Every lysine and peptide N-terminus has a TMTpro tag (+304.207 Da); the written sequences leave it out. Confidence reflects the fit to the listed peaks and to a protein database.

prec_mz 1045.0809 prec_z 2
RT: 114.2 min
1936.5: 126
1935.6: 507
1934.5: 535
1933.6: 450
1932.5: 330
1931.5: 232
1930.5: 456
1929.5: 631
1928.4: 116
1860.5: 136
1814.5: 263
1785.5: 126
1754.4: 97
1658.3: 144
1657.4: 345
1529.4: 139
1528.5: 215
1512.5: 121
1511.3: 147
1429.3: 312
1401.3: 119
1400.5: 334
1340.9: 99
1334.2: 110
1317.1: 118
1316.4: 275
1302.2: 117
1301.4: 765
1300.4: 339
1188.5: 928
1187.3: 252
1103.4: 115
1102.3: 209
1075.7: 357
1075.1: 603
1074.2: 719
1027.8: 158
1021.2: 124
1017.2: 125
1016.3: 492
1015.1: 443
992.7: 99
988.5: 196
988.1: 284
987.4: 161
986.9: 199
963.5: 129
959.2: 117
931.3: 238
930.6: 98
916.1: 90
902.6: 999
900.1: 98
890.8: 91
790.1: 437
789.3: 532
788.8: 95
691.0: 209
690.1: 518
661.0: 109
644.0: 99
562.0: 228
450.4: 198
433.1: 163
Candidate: QEQVLLSGGVIQQETR (confident, 99%)
Molecular formula: C83[13C]7H154N24[15N]2O30; Theoretical neutral mass: 2088.1500 Da; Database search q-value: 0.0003; Precursor neutral mass: 2088.147 Da; Order not fixed by the main ion series: G8-I11, Q12-R16
Explained peaks: 661.0 [y5+]; 1074.2 [y10+]; 1187.3 [y11+]; 1300.4 [y12+]; 433.1 [b1+]; 562.0 [b2+]; 690.1 [b3+]; 789.3 [b4+]; 1015.1 [b6+]; 1102.3 [b7+]; 644.0 [y5-NH3+]; 987.4 [y9+ or a6+]; 691.0 [b3+ iso1]; 1075.1 [y10+ iso1]; 1103.4 [b7+ iso1]

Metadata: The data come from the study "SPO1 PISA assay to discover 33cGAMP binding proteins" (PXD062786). Species sampled: Bacillus phage SPO1. The study asks which proteins in Bacillus phage SPO1-infected cell lysate bind the bacterial immune signal 3′3′-cGAMP, as part of discovering the anti-CBASS protein Acb4. Lysates were incubated with buffer, 3′3′-cGAMP or 3′3′-cGG, heated across a temperature gradient, and the soluble proteins were compared by TMT-multiplexed proteome integral solubility alteration (PISA) proteomics. Conditions of this sample: material: phage-infected cell lysate; extract: soluble protein after heat treatment (PISA); multiplexed conditions: buffer control, 3′3′-cGAMP 200 µM, 3′3′-cGG 200 µM; heat gradient 48–58 °C. The digest was prepared with trypsin. MS instrument: Orbitrap Eclipse | fragmentation: CID. MS2 resolution: low (0.5 m/z tolerance).